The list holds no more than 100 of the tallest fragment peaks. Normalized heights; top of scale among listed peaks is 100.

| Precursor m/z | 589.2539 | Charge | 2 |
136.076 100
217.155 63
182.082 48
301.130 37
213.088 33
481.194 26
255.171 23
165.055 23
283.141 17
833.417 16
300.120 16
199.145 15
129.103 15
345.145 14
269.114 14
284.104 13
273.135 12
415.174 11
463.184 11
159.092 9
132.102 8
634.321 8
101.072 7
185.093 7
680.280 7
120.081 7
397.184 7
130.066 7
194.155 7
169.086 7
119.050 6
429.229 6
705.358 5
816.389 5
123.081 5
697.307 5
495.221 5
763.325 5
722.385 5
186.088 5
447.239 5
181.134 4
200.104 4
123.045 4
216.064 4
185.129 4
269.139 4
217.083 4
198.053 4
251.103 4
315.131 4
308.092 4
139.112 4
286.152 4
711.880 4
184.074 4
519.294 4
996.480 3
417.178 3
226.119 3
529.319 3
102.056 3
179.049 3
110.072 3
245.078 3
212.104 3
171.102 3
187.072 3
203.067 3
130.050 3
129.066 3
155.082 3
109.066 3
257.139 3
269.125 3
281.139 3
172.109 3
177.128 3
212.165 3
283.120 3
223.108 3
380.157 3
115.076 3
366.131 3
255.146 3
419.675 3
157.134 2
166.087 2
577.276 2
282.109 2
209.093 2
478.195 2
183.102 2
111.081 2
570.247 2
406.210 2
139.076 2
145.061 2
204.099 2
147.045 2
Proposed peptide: NWNPGQPDSY
Probability: 0.99
Other candidates: nothing close
Mods: none
Formula: C52H68N14O18
Mass error: +8.2 ppm
Intensity explained: 44%
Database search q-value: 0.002
From protein: Brevican core protein (Bcan, Q61361)
Observed mass: 1176.493 Da
Order not fixed by the main ion series: N1-W2, P4-Q6, P7-D8
Labelled peaks: [(136.076, "Imm-Y"), (182.082, "y1"), (301.130, "b2"), (481.194, "y4"), (283.141, "int(PGQ)"), (300.120, "int(PDS)"), (269.114, "y2"), (284.104, "b2-NH3"), (273.135, "a2"), (415.174, "b3"), (463.184, "y4-H2O"), (159.092, "Imm-W"), (101.072, "Imm-Q"), (680.280, "b6-NH3"), (397.184, "int(NPGQ)"), (697.307, "b6"), (495.221, "int(PGQPD)"), (763.325, "y7"), (251.103, "y2-H2O"), (269.125, "int(NPG)"), (283.120, "b2-H2O"), (366.131, "y3-H2O"), (282.109, "int(PDS-H2O)")]

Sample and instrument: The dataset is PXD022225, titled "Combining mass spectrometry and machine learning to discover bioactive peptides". Material from Mus musculus was analysed. Peptidome map of seven metabolically active mouse tissues (liver, muscle, ileum, brain, pancreas, epididymal and subcutaneous fat) from four diabetes-research mouse groups: leptin receptor-deficient db/db versus db/+ on C57BL/KS, and C57BL/6J on low-fat versus high-fat diet, with 12 animals per group. The data were used to train a machine learning model that ranks candidate bioactive peptides, some of which were then tested for function. The peptides were analyzed without enzymatic digestion. Note that fragmentation was by HCD.